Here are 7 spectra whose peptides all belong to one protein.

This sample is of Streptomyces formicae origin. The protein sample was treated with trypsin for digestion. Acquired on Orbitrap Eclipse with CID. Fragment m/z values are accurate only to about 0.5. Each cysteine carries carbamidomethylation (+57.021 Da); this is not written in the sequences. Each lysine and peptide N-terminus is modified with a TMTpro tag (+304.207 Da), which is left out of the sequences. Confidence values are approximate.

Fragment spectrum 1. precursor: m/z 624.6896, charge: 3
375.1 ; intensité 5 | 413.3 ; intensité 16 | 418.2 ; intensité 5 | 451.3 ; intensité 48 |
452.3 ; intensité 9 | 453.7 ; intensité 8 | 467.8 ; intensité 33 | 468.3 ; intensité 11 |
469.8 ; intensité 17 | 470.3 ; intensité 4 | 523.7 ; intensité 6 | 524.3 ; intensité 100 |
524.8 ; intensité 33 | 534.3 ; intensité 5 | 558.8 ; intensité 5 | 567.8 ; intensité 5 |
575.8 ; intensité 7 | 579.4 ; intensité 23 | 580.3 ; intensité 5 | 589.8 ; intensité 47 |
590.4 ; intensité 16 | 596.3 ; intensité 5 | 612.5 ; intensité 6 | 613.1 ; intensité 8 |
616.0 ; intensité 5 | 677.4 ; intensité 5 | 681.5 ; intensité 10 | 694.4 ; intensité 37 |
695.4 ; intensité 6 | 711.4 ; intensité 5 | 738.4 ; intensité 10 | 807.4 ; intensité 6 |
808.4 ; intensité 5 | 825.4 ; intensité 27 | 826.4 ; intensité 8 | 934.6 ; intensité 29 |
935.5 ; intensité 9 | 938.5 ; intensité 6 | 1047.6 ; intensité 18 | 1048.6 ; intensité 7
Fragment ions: 451.3 y(1) +K | 579.4 y(2) +Q | 694.4 y(3) +D | 825.4 y(4) +M | 413.3 y(4)^2+ | 938.5 y(5) +I | 469.8 y(5)^2+ | 567.8 y(7)^2+ +PV | 596.3 y(8)^2+ +G | 534.3 b(3) +AGT | 681.5 b(4) +F | 738.4 b(5) +G | 418.2 b(6)^2+ +P | 934.6 b(7) +V | 467.8 b(7)^2+ | 1047.6 b(8) +I | 524.3 b(8)^2+ | 589.8 b(9)^2+ +M | 677.4 y(3)-NH3 | 807.4 y(4)-H2O | 558.8 y(7)-H2O^2+ | 452.3 y(1) M+1 | 580.3 y(2) M+1 | 695.4 y(3) M+1 | 826.4 y(4) M+1 | 935.5 b(7) M+1 | 1048.6 b(8) M+1
Suggested sequence: AGTFGPVIMDQK
Certainty: 0.99

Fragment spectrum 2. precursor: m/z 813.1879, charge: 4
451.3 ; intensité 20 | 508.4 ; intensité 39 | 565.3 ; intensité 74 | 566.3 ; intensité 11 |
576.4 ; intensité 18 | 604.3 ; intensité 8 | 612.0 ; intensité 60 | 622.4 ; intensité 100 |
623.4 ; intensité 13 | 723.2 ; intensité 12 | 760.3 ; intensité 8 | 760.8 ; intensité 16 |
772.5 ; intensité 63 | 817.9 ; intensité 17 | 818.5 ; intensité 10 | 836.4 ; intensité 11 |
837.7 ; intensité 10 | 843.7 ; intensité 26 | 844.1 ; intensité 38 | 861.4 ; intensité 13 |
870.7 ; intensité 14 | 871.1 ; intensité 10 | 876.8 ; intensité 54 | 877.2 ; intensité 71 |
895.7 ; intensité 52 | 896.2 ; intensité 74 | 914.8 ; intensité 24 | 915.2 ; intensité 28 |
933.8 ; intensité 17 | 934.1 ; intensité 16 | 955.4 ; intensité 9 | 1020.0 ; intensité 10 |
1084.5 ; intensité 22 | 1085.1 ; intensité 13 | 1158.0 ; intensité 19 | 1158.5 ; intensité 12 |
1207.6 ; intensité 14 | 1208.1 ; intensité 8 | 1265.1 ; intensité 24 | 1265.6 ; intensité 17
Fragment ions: 451.3 y(1) +K | 508.4 y(2) +G | 565.3 y(3) +G | 622.4 y(4) +G | 836.4 y(6) +DV | 612.0 b(6)^2+ | 817.9 b(10)^2+ | 861.4 b(11)^2+ +S | 955.4 b(13)^2+ +ST | 1020.0 b(14)^2+ +E | 1084.5 b(15)^2+ +E | 1158.0 b(16)^2+ +F | 1207.6 b(17)^2+ +V | 1265.1 b(18)^2+ +D | 896.2 b(12)-H2O^2+ | 576.4 a(3) or b(5)^2+ | 566.3 y(3) M+1 | 623.4 y(4) M+1
Suggested sequence: EGLDKAPDSLSSTEEFVDVGGGK
Certainty: 0.99

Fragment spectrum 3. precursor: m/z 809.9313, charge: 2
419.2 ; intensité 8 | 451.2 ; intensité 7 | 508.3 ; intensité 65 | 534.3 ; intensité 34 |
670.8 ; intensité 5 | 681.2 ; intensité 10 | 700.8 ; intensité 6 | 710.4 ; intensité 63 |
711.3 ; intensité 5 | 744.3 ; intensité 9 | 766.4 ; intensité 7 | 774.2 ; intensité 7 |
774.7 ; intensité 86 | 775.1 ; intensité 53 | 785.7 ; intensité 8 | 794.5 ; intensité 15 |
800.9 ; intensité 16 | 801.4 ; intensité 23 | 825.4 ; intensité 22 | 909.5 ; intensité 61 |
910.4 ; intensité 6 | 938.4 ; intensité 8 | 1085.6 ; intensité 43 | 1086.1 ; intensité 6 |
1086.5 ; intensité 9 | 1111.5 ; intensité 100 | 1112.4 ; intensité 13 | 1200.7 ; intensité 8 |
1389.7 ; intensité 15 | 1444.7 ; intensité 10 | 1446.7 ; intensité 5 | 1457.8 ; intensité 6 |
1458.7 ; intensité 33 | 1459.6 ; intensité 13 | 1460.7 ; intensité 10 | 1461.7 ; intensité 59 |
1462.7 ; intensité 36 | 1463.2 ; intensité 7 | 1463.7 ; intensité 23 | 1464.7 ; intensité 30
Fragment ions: 451.2 y(1) +K | 508.3 y(2) +G | 710.4 y(4) +SD | 825.4 y(5) +D | 938.4 y(6) +I | 1085.6 y(7) +F | 1200.7 y(8) +D | 419.2 b(1) +N | 534.3 b(2) +D | 681.2 b(3) +F | 794.5 b(4) +I | 909.5 b(5) +D | 1111.5 b(7) +SD | 766.4 a(4) | 800.9 prec-H2O^2+ | 711.3 y(4) M+1 | 910.4 b(5) M+1 | 1112.4 b(7) M+1
Suggested sequence: NDFIDSDGK
Certainty: 0.99

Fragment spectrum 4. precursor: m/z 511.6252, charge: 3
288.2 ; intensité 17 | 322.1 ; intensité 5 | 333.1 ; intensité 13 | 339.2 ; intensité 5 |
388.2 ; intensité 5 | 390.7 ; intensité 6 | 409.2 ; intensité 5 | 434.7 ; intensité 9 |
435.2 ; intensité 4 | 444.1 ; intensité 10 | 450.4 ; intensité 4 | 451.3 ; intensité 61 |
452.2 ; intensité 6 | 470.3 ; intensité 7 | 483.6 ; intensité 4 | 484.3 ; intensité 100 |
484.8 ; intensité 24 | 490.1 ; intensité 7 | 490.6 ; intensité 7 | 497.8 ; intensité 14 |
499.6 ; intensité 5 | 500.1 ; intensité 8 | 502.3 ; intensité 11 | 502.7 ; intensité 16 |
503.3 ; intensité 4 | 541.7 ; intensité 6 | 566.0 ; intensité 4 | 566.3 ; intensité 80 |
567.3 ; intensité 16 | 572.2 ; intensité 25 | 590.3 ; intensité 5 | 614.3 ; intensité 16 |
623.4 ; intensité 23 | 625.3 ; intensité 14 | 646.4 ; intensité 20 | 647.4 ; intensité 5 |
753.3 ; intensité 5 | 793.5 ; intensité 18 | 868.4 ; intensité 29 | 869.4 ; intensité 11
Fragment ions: 451.3 y(1) +K | 566.3 y(2) +D | 390.7 y(4)^2+ +DV | 590.3 b(2) +VW | 753.3 b(3) +Y | 868.4 b(4) +D | 434.7 b(4)^2+ | 484.3 b(5)^2+ +V | 541.7 b(6)^2+ +D | 572.2 b(2)-H2O | 452.2 y(1) M+1 | 567.3 y(2) M+1 | 869.4 b(4) M+1
Suggested sequence: VWYDVDK
Certainty: 0.99

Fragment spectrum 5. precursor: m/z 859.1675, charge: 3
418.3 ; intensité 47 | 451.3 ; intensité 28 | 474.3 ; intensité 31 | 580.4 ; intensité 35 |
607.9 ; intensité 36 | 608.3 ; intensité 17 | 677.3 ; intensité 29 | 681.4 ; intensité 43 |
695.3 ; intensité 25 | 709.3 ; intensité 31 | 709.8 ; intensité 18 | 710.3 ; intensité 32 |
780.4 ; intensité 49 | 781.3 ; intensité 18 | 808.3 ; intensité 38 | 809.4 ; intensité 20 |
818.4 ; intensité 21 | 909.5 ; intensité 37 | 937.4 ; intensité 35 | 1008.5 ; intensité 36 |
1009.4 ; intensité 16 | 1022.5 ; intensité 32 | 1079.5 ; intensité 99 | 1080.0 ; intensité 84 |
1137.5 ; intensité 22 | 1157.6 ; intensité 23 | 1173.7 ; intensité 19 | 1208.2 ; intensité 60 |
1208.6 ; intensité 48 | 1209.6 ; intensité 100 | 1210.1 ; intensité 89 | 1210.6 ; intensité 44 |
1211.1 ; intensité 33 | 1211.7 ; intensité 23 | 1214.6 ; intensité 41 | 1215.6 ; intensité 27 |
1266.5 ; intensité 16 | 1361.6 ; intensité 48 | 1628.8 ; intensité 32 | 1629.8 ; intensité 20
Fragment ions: 818.4 y(6) | 1157.6 y(9) +PLE | 1214.6 y(10) +G | 1361.6 y(11) +F | 1628.8 y(14) +PAV | 710.3 b(8)^2+ | 418.3 y(3) or b(1) | 474.3 b(3)^2+ or y(7)^2+ | 607.9 y(10)^2+ or b(6)^2+ | 681.4 y(11)^2+ or b(7)^2+ | 1079.5 y(16)^2+ or b(14)^2+ | 1215.6 y(10) M+1 | 1629.8 y(14) M+1
Suggested sequence: LPKPAVFGPLELTWENR
Certainty: 0.99

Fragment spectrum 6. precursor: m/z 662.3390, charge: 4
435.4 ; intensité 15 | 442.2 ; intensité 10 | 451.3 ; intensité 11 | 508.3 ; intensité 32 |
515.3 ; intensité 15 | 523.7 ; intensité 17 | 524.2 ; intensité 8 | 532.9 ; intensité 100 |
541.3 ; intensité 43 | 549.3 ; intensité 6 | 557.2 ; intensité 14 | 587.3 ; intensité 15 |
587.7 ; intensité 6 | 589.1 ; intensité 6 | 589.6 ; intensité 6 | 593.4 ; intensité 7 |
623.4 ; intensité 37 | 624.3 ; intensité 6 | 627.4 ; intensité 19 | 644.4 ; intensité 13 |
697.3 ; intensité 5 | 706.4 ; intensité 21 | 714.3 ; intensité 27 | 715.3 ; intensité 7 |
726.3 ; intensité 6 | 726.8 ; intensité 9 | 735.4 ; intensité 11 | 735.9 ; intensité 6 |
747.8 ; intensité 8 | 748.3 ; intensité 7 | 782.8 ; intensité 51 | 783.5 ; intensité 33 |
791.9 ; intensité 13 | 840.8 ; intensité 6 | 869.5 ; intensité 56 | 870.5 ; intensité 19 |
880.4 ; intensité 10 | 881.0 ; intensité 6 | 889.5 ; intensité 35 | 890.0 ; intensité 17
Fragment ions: 451.3 y(1) +K | 508.3 y(2) +G | 623.4 y(3) +D | 532.9 y(7)^2+ | 747.8 y(11)^2+ | 889.5 y(13)^2+ +PW | 706.4 b(4) | 869.5 b(5) +Y | 435.4 b(5)^2+ | 735.4 b(10)^2+ | 791.9 b(11)^2+ +I | 880.4 y(13)-H2O^2+ | 782.8 b(11)-H2O^2+ | 624.3 y(3) M+1 | 870.5 b(5) M+1
Suggested sequence: GASWYPWTDTIPDTQDGK
Certainty: 0.99

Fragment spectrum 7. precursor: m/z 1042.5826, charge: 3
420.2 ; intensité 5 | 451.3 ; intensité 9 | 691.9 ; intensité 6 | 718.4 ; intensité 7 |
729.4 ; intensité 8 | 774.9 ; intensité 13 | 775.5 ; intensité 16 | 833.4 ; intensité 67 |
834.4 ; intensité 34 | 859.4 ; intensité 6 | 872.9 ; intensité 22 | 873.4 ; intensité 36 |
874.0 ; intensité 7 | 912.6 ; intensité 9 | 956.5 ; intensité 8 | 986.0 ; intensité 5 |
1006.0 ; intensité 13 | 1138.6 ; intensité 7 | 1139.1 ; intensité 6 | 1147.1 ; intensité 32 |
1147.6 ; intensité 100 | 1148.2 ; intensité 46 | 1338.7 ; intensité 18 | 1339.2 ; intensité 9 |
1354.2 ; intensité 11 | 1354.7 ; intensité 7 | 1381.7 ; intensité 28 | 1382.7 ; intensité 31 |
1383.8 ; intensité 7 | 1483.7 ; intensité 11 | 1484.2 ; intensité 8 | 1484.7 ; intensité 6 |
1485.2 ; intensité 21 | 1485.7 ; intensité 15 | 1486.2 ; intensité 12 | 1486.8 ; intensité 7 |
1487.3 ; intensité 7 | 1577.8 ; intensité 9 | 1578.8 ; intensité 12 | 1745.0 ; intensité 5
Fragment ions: 451.3 y(1) +K | 729.4 y(3) +YD | 956.5 y(5) +NL | 1381.7 y(10) | 1577.8 y(12) +PV | 1006.0 y(13)^2+ +K | 1147.6 y(16)^2+ +PGE | 1354.2 y(20)^2+ | 420.2 b(1) +D | 718.4 b(4) +GIQ | 833.4 b(5) +D | 774.9 b(9)^2+ | 1745.0 b(11) +PV | 873.4 b(11)^2+ | 986.0 b(14)^2+ +PGA | 1338.7 b(20)^2+ | 912.6 b(12)-H2O^2+ or b(6)-H2O | 834.4 b(5) M+1
Suggested sequence: DGIQDPGEKPVPGATVNLYDK
Certainty: 0.99

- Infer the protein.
  SD-repeat containing protein B domain-containing protein (KY5_0206c, A0A291Q152).

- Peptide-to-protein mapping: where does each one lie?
  EGLDKAPDSLSSTEEFVDVGGGK (131-153), AGTFGPVIMDQK (387-398), GASWYPWTDTIPDTQDGK (415-432), VWYDVDK (608-614), DGIQDPGEKPVPGATVNLYDK (615-635), NDFIDSDGK (695-703), LPKPAVFGPLELTWENR (812-828).

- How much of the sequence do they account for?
  The covered part amounts to 107 of 953 residues (11%).